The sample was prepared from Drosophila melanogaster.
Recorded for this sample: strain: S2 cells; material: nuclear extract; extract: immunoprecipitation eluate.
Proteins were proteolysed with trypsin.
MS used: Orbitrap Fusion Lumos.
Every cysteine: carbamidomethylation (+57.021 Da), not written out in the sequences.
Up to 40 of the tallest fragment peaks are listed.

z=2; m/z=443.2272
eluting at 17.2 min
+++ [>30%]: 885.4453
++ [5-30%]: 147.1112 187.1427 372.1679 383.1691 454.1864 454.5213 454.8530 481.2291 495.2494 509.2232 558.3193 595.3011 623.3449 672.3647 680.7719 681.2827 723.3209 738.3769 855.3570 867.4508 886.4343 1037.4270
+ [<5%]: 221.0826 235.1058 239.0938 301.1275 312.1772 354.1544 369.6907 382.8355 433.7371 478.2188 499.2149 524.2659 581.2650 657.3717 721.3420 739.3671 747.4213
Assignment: FDKFNSK
Certainty: 98%
Modifications: none
Explained intensity: 42%
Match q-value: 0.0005
Fragment assignments:
| m/z | ion |
|---|---|
| 147.1112 | y1 |
| 235.1058 | a2 |
| 312.1772 | y5^2 |
| 369.6907 | y6^2 |
| 478.2188 | y4-NH3 |
| 495.2494 | y4 |
| 623.3449 | y5 |
| 721.3420 | y6-NH3 |
| 738.3769 | y6 |
| 885.4453 | parent |